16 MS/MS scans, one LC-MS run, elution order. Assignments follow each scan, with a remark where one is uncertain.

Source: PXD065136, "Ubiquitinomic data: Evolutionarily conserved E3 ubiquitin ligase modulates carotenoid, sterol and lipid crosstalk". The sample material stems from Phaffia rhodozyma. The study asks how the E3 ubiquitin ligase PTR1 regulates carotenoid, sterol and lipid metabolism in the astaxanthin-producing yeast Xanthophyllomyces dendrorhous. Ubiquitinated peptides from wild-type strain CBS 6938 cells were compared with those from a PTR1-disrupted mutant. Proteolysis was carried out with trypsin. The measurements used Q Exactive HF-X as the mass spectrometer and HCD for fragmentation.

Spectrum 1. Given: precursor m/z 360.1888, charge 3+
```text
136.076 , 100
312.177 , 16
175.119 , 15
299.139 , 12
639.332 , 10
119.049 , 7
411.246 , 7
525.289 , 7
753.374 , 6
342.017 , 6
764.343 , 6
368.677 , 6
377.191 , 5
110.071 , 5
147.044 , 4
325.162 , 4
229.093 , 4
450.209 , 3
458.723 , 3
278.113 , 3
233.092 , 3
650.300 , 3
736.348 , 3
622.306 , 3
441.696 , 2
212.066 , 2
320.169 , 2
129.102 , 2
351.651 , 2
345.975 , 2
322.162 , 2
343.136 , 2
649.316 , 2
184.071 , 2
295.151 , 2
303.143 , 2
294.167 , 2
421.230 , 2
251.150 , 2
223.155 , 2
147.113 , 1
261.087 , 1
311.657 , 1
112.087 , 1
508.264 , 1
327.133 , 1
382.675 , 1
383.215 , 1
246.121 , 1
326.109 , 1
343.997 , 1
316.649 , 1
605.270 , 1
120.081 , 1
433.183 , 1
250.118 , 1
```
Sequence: HIPGQYAHR (80%); else anything else (20%)
Annotation: 110.071 immonium H, 112.087 immonium R-NH3, 136.076 immonium Y, 175.119 y1, 223.155 a2, 251.150 b2, 294.167 y2-H2O, 295.151 y2-NH3, 312.177 y2, 383.215 y3

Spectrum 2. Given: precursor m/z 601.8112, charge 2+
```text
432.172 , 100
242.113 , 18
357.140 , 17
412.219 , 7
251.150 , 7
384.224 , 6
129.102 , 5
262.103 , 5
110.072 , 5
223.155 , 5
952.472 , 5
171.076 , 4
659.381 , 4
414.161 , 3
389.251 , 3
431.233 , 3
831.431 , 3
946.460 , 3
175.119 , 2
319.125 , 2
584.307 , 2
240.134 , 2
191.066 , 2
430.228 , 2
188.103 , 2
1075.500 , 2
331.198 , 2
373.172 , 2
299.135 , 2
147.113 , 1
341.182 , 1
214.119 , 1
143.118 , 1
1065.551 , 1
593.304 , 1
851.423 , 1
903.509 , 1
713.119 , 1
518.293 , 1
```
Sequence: HLTGEFEK[GG]K (90%)
Calculated monoisotopic mass: 1201.6091 Da
Annotation: 110.072 immonium H, 129.102 y1-H2O, 147.113 y1, 223.155 a2, 251.150 b2, 389.251 y2, 518.293 y3, 593.304 p-NH3²⁺, 851.423 y6, 952.472 y7, 1065.551 y8

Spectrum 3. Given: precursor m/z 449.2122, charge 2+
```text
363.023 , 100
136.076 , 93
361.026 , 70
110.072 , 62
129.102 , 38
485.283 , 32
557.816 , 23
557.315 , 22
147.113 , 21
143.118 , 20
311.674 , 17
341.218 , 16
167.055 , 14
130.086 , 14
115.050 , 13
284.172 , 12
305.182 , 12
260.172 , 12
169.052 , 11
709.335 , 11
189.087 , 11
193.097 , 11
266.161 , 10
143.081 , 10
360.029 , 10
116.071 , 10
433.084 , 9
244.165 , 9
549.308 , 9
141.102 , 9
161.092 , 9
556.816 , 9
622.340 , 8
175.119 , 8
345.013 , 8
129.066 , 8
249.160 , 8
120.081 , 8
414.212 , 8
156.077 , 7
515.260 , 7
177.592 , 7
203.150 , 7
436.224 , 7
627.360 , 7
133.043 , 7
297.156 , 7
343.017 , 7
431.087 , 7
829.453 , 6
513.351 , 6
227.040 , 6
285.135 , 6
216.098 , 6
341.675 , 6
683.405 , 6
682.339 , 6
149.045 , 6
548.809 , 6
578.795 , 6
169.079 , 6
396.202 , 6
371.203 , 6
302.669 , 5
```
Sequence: STC[Carbamidomethyl]IMTGK (90%)
Calculated monoisotopic mass: 896.4096 Da
Annotation: 129.102 y1-H2O, 130.086 y1-NH3, 133.043 immonium C(cam), 147.113 y1, 161.092 a2, 189.087 b2, 305.182 y3, 436.224 y4, 549.308 y5, 709.335 y6

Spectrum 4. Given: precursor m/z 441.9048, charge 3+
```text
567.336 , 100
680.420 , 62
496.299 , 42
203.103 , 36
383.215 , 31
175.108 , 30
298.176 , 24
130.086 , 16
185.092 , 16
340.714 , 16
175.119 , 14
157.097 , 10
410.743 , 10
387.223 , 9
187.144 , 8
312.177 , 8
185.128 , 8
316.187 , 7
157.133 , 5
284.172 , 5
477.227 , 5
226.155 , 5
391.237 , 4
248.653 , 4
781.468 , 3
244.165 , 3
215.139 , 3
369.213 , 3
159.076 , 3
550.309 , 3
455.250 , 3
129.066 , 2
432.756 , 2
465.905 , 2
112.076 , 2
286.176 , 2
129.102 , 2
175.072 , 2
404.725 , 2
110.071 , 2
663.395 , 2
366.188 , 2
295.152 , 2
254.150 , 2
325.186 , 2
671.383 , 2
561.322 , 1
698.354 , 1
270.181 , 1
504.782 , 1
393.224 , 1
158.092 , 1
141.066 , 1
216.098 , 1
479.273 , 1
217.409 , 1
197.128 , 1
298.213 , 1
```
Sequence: DSLVTHDGVRPK (90%)
Calculated monoisotopic mass: 1322.6943 Da
Annotation: 110.071 immonium H, 129.102 y1-H2O, 130.086 y1-NH3, 175.072 a2, 226.155 y2-H2O, 244.165 y2, 404.725 y7²⁺, 455.250 y8²⁺, 504.782 y9²⁺, 561.322 y10²⁺, 671.383 y6
Likely co-fragmented peptide: TTIAIAHR (2+), giving 175.119 y1, 203.103 b2, 312.177 y2, 316.187 b3, 383.215 y3, 387.223 b4, 496.299 y4, 567.336 y5, 680.420 y6, 781.468 y7

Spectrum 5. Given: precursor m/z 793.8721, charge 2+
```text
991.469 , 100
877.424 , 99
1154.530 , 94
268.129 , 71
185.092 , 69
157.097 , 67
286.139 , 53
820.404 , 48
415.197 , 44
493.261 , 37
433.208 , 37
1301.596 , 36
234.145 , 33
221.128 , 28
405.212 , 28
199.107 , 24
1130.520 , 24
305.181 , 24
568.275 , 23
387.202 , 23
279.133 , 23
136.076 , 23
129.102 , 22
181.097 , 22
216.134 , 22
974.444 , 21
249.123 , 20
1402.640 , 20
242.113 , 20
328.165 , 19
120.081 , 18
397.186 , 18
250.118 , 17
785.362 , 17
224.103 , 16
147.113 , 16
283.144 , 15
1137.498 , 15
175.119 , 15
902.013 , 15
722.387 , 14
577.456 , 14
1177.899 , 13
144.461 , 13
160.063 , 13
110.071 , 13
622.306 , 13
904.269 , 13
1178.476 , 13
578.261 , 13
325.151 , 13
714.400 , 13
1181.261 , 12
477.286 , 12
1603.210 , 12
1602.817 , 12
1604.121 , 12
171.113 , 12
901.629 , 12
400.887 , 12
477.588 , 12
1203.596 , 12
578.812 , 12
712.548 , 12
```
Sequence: SPTFYNGPTESTASK (99%)
Calculated monoisotopic mass: 1585.7260 Da
Annotation: 120.081 immonium F, 129.102 y1-H2O, 136.076 immonium Y, 147.113 y1, 157.097 a2, 171.113 internal PT-CO, 181.097 internal PT-H2O, 185.092 b2, 199.107 internal PT, 216.134 y2-H2O, 221.128 internal TF-CO, 234.145 y2, 249.123 internal TF, 268.129 b3-H2O, 286.139 b3, 305.181 y3, 405.212 a4, 415.197 b4-H2O, 433.208 b4, 493.261 y5, 578.261 b5-H2O, 622.306 y6, 785.362 p-NH3²⁺, 820.404 y8, 877.424 y9, 974.444 y10-NH3, 991.469 y10, 1137.498 y11-NH3, 1154.530 y11, 1301.596 y12, 1402.640 y13

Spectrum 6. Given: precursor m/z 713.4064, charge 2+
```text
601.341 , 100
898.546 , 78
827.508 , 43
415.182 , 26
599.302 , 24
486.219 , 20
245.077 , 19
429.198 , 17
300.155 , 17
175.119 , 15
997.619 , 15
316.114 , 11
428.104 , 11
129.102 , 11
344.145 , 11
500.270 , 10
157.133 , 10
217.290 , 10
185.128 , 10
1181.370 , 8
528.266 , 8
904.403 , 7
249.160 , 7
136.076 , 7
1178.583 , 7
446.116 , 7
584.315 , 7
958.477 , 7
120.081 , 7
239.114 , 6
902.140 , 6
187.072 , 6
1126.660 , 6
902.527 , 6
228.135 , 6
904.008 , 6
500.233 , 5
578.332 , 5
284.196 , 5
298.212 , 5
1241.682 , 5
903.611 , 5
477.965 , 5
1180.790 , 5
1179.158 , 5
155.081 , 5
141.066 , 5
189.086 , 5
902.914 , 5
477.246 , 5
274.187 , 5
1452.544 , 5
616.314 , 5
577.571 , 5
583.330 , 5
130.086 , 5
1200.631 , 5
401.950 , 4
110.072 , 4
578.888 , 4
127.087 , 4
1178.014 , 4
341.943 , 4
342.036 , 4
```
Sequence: IADEVAIIPSK[GG]R (99%)
Calculated monoisotopic mass: 1424.7987 Da
Annotation: 157.133 a2, 175.119 y1, 185.128 b2, 187.072 internal AD, 245.077 internal DE, 284.196 internal VAI, 298.212 internal AII, 300.155 b3, 316.114 internal ADE, 344.145 internal DEV, 415.182 internal ADEV, 429.198 b4, 500.270 a5, 528.266 b5, 583.330 y4-H2O, 584.315 y4-NH3, 599.302 b6, 601.341 y4, 827.508 y6, 898.546 y7, 997.619 y8, 1126.660 y9, 1241.682 y10

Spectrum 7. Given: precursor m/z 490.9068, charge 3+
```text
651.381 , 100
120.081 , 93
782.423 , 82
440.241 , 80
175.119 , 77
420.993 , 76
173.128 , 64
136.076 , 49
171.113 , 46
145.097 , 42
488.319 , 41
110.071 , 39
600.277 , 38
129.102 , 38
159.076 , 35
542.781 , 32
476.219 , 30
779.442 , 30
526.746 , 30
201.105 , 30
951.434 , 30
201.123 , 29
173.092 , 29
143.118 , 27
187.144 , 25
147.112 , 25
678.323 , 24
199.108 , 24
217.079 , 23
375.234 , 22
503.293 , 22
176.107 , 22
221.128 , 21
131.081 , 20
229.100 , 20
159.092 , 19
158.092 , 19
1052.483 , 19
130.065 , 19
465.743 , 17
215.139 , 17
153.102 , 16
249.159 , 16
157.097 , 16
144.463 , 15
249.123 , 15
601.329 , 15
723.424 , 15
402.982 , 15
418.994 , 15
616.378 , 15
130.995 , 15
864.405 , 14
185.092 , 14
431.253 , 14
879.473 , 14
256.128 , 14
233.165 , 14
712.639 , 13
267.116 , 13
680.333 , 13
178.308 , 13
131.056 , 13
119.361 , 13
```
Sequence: TGIFTSWDQC[Carbamidomethyl]KK (99%)
Calculated monoisotopic mass: 1469.6973 Da
Annotation: 120.081 immonium F, 129.102 y1-H2O, 131.081 a2, 147.112 y1, 159.076 b2, 159.092 immonium W, 476.219 y7²⁺, 526.746 y8²⁺, 600.277 y9²⁺, 678.323 y5, 864.405 y6, 951.434 y7, 1052.483 y8

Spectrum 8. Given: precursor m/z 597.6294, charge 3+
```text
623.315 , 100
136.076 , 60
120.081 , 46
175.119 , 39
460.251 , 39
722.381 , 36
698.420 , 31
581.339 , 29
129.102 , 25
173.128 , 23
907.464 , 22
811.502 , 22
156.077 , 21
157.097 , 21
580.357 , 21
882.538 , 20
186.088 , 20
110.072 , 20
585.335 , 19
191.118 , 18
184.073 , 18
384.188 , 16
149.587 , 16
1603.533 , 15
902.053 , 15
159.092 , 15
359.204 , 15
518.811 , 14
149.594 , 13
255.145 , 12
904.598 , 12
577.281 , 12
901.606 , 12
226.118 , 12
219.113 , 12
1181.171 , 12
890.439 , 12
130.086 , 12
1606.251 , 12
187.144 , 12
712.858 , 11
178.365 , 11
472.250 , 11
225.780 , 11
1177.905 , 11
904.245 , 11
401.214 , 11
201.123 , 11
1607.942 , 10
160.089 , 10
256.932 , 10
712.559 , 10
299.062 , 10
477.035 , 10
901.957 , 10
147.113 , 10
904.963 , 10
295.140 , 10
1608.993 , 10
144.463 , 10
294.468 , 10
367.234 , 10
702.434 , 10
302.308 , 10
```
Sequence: FASYQSSIGQVYTSPR (90%)
Calculated monoisotopic mass: 1789.8635 Da
Annotation: 120.081 immonium F, 136.076 immonium Y, 175.119 y1, 191.118 a2, 219.113 b2, 255.145 y2-NH3, 359.204 y3, 460.251 y4, 623.315 y5, 722.381 y6, 890.439 y8-NH3, 907.464 y8

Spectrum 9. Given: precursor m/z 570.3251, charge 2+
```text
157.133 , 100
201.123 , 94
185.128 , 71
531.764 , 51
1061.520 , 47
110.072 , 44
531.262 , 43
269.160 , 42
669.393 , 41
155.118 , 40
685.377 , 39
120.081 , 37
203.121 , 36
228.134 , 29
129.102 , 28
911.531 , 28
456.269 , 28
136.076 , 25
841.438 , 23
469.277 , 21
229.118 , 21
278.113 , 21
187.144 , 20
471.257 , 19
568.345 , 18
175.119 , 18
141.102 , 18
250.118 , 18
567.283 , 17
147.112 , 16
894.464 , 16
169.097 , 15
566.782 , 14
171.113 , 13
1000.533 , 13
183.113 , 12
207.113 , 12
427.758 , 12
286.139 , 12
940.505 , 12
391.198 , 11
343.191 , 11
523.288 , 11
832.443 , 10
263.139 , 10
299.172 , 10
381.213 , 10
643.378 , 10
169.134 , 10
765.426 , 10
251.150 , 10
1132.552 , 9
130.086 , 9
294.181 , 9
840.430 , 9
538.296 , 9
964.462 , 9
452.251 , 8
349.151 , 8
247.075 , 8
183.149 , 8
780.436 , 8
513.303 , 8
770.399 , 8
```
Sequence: DIK[GG]TVSLHL (99%)
Calculated monoisotopic mass: 1138.6346 Da
Annotation: 110.072 immonium H, 201.123 a2, 229.118 b2, 251.150 y2-H2O, 269.160 y2, 456.269 y7²⁺, 469.277 y4, 471.257 b3, 568.345 y5, 669.393 y6, 911.531 y7

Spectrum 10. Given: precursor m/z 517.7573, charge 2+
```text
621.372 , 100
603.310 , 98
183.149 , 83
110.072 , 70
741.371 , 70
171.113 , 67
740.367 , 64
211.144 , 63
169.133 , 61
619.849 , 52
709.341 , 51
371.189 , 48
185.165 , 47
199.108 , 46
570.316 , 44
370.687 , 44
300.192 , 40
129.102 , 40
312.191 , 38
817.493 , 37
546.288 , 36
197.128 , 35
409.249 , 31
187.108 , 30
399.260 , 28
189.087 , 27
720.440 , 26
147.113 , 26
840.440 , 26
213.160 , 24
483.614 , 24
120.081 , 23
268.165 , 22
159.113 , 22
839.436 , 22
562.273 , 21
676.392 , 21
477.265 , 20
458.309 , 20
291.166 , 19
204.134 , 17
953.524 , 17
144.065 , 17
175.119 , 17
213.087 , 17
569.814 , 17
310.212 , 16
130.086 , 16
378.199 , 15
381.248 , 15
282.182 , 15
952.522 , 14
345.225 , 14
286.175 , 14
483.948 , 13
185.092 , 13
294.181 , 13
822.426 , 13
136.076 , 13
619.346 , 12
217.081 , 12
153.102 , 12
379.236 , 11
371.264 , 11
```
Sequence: DPIFWSNR (90%)
Calculated monoisotopic mass: 1033.4981 Da
Annotation: 120.081 immonium F, 175.119 y1, 185.092 a2, 213.087 b2, 562.273 y4, 709.341 y5, 822.426 y6
Likely co-fragmented peptide: DTPVYLLGR (2+), giving 217.081 b2, 345.225 y3, 458.309 y4, 621.372 y5, 720.440 y6, 817.493 y7

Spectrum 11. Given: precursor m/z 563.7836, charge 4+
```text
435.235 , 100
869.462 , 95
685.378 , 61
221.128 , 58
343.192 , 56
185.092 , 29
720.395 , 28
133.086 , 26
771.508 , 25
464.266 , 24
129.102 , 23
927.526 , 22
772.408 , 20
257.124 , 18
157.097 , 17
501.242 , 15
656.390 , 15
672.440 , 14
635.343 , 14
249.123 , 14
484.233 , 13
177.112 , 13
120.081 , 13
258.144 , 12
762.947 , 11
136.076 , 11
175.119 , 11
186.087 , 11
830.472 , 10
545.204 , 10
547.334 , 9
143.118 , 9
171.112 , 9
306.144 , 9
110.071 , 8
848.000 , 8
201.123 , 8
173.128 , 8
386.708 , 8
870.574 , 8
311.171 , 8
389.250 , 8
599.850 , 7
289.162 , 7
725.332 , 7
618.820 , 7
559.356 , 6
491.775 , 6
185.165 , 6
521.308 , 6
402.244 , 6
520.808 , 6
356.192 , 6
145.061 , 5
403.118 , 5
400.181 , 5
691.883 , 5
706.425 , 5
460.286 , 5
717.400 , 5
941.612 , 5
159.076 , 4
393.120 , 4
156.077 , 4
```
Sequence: GVC[Carbamidomethyl]QSLEK[GG]IGVLESHPDGGR (90%)
Calculated monoisotopic mass: 2251.1015 Da
Annotation: 110.071 immonium H, 129.102 a2, 157.097 b2, 175.119 y1, 289.162 y3, 484.233 y9²⁺, 501.242 y5, 618.820 y12²⁺, 725.332 y7
Likely co-fragmented peptide: ANAVVLVATIR (2+), giving 186.087 b2, 257.124 b3, 356.192 b4, 389.250 y3, 460.286 y4, 559.356 y5, 672.440 y6, 771.508 y7, 870.574 y8, 941.612 y9

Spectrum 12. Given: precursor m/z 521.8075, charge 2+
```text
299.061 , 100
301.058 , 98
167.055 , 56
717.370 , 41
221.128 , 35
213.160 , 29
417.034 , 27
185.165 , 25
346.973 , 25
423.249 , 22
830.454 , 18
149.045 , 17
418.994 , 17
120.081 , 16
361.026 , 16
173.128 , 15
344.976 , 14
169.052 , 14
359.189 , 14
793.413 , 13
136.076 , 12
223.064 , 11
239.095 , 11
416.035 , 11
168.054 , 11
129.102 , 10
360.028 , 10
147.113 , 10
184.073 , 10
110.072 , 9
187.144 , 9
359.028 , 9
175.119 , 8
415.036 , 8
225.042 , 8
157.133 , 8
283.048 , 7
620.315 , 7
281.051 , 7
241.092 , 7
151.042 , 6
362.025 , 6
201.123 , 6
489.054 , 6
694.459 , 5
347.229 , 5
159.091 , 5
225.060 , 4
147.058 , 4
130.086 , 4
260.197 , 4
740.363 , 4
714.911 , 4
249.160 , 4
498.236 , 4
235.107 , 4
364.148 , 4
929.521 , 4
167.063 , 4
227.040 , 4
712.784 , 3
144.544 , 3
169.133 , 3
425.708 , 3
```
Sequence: IVLPNMSLR (99%)
Calculated monoisotopic mass: 1041.6005 Da
Annotation: 175.119 y1, 185.165 a2, 213.160 b2, 359.189 y6²⁺, 620.315 y5, 717.370 y6, 830.454 y7, 929.521 y8

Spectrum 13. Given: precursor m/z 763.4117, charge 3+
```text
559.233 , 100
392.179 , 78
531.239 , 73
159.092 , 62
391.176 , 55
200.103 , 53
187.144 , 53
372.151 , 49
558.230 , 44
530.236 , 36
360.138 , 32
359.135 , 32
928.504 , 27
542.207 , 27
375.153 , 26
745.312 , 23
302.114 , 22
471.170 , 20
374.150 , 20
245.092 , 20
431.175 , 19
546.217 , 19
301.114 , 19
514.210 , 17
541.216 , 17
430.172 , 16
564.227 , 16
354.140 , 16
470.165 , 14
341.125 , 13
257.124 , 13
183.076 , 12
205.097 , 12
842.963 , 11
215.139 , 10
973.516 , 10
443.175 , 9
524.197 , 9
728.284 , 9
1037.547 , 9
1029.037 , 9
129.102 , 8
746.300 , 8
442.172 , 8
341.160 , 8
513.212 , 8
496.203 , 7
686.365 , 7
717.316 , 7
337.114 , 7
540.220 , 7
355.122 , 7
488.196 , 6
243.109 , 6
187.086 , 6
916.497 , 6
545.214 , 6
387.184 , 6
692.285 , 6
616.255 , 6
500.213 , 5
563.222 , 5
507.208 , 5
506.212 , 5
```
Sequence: TIQNFAQQSLTKPILVNC[Carbamidomethyl]GR (90%)
Calculated monoisotopic mass: 2287.2107 Da
Annotation: 187.144 a2, 215.139 b2, 506.212 y4, 842.963 y15²⁺, 916.497 y16²⁺, 928.504 y8, 973.516 y17²⁺, 1029.037 b18²⁺, 1037.547 y18²⁺

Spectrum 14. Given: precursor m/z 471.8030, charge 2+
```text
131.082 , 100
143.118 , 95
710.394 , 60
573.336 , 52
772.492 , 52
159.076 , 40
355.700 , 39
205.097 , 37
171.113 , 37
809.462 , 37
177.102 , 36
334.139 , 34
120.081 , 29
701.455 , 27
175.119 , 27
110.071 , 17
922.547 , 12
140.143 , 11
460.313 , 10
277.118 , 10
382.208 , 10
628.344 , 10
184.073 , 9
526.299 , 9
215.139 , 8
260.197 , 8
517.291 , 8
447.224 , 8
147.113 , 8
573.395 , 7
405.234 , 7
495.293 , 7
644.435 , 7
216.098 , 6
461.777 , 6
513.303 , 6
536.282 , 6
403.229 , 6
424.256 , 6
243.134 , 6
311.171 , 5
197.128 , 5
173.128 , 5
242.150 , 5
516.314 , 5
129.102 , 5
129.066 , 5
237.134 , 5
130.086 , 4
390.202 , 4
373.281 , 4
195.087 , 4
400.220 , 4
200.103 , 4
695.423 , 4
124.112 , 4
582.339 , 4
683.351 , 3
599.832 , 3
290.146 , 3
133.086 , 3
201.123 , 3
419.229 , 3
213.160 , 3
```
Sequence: GIAGALSLLK (99%)
Calculated monoisotopic mass: 941.5910 Da
Annotation: 129.102 y1-H2O, 130.086 y1-NH3, 143.118 a2, 147.113 y1, 171.113 b2, 200.103 internal AGA, 242.150 b3, 260.197 y2, 373.281 y3, 460.313 y4, 573.395 y5, 644.435 y6, 701.455 y7, 772.492 y8

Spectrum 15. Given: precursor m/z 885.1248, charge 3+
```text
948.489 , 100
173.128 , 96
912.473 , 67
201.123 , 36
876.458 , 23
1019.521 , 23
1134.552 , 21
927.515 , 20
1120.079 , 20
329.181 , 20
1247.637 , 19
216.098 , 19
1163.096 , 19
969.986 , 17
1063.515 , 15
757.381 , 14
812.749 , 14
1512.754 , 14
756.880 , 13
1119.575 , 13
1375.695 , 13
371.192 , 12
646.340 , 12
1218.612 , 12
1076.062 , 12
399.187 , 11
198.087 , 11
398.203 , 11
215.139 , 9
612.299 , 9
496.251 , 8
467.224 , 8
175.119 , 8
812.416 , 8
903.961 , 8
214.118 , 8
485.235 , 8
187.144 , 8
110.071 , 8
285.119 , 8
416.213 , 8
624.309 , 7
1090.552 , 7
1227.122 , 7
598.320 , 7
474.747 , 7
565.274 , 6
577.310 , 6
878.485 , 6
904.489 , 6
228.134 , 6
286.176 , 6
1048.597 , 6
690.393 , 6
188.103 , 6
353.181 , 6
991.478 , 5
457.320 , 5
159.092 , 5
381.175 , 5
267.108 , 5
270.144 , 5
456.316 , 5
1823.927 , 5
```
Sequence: TVQSSIVDPTLHQLADPNLQSSFR (99%)
Calculated monoisotopic mass: 2652.3507 Da
Annotation: 110.071 immonium H, 173.128 a2, 175.119 y1, 187.144 internal TL-CO, 188.103 internal QS-CO, 198.087 internal QS-H2O, 201.123 b2, 215.139 internal TL, 216.098 internal QS, 228.134 internal VQ, 329.181 b3, 398.203 b4-H2O, 399.187 b4-NH3, 416.213 b4, 474.747 y8²⁺, 485.235 b5-H2O, 496.251 y4, 577.310 internal PTLHQ, 598.320 b6-H2O, 624.309 y5, 690.393 internal PTLHQL, 756.880 y13²⁺, 757.381 y13²⁺ 13C, 812.416 b8-H2O, 903.961 y16-NH3²⁺, 912.473 y16²⁺, 948.489 y8, 969.986 y17²⁺, 1019.521 y18²⁺, 1063.515 y9, 1076.062 y19²⁺, 1119.575 y20²⁺, 1120.079 y20²⁺ 13C, 1134.552 y10, 1163.096 y21²⁺, 1218.612 y22-NH3²⁺, 1227.122 y22²⁺, 1247.637 y11, 1375.695 y12, 1512.754 y13, 1823.927 y16

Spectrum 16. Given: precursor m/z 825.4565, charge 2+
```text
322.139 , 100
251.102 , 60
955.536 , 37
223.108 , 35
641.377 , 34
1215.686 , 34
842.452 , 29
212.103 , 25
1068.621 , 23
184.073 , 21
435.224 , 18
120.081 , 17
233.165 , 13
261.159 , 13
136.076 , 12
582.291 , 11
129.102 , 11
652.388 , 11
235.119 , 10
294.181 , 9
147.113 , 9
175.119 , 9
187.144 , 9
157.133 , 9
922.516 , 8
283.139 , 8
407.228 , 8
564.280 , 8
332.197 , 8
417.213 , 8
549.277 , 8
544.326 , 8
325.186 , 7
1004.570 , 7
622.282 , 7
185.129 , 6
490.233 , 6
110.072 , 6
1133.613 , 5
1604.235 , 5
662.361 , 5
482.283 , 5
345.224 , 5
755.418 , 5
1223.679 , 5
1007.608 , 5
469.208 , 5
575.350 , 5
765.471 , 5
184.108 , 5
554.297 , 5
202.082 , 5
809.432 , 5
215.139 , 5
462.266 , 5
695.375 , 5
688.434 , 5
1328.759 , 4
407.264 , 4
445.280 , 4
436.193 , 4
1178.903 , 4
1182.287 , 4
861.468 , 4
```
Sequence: SYAIFILSNPHLFK (99%)
Calculated monoisotopic mass: 1648.8977 Da
Annotation: 110.072 immonium H, 120.081 immonium F, 129.102 y1-H2O, 136.076 immonium Y, 147.113 y1, 157.133 internal AI-CO, 184.073 internal SN-H2O, 184.108 internal NP-CO, 185.129 internal AI, 202.082 internal SN, 212.103 internal NP, 223.108 a2, 233.165 internal IF-CO, 235.119 internal PH, 251.102 b2, 261.159 internal IF, 294.181 y2, 322.139 b3, 332.197 internal AIF, 407.228 a4, 407.264 y3, 417.213 b4-H2O, 435.224 b4, 436.193 internal SNPH, 445.280 internal AIFI, 544.326 y4, 554.297 a5, 564.280 b5-H2O, 582.291 b5, 641.377 y5, 695.375 b6, 755.418 y6, 842.452 y7, 955.536 y8, 1068.621 y9, 1215.686 y10, 1328.759 y11